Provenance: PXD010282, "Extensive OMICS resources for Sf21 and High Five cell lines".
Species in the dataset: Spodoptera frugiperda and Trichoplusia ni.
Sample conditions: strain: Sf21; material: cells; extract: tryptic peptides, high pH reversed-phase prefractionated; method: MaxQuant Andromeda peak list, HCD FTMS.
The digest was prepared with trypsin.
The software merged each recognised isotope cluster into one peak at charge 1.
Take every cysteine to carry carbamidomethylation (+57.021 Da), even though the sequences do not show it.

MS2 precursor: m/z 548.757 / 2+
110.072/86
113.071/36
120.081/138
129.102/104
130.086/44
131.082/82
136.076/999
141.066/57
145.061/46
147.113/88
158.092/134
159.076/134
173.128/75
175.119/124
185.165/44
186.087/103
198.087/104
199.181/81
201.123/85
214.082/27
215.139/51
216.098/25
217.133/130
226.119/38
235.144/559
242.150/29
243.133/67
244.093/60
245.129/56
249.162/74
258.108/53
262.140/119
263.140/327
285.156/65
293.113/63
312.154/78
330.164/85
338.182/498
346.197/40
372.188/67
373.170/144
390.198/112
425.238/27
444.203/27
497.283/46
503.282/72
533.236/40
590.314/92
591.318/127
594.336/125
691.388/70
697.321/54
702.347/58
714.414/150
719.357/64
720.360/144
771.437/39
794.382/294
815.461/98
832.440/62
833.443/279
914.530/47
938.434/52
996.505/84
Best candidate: ASGSPFPDYR, probability 99%
Modifications: none
Share of listed intensity explained: 36%
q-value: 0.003
Neutral mass: 1095.499 Da
Termini: one end was not made by the enzyme
Order not shown by the fragments: A1-S2, P5-D8
Assigned peaks: 136.076 -> imm. Y | 338.182 -> y2 | 794.382 -> y6 | 120.081 -> imm. F | 158.092 -> y1-NH3 | 159.076 -> b2 | 175.119 -> y1 | 198.087 -> b3-H2O | 131.082 -> a2 | 141.066 -> b2-H2O | 938.434 -> y8 | 533.236 -> y4-NH3 | 216.098 -> b3